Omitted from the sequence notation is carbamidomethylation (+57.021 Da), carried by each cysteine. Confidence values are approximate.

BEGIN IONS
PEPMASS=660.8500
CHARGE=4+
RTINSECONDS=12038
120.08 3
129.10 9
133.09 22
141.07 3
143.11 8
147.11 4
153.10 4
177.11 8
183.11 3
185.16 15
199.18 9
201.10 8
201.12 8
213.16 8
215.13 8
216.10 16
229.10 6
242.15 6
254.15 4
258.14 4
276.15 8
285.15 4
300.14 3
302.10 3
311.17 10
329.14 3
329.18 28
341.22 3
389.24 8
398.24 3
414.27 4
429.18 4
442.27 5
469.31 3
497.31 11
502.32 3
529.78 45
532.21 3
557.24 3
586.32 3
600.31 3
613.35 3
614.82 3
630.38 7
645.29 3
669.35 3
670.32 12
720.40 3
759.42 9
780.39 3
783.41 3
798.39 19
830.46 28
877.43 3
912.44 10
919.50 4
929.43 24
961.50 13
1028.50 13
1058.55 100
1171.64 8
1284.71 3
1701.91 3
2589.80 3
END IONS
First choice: VLQGVN[+0.9840]GEMVLSQLLPMAEQLLEK [near certain, 99%]
Modified residues: deamidation on N6
Monoisotopic mass: 2639.3914 Da
Share of listed intensity explained: 80%
Cleavages seen: 19 of 23
Species: Homo sapiens
Stretches of unproven order: V1-L2, N6-G7, L11-Q13
Fragment assignments:
mz,ion
129.10,y1-H2O
147.11,y1
183.11,internal-LS-H2O
185.16,a2
201.10,internal-PM-CO
201.12,internal-LS
213.16,b2
216.10,internal-SQ
229.10,internal-PM
242.15,internal-LQ
258.14,y2-H2O
276.15,y2
285.15,internal-QGV
300.14,internal-PMA
302.10,internal-N[+0.9840]GE
311.17,internal-LSQ-H2O
329.14,internal-AEQ
329.18,internal-LSQ
341.22,b3
389.24,y3
398.24,b4
429.18,internal-PMAE
469.31,a5
497.31,b5
502.32,y4
529.78,y9++
557.24,internal-PMAEQ
586.32,y10++
613.35,y5-NH3
630.38,y5
669.35,b7
670.32,internal-PMAEQL
759.42,y6
780.39,b8-H2O
798.39,b8
830.46,y7
929.43,b9
961.50,y8
1028.50,b10
1058.55,y9
1171.64,y10
1284.71,y11

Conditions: Sample species: Homo sapiens. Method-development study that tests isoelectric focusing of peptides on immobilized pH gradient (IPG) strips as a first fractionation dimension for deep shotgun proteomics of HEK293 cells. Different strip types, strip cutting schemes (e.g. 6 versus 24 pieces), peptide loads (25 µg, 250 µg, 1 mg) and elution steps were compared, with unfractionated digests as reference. Proteolytic enzyme: trypsin. How were the ions fragmented? By HCD.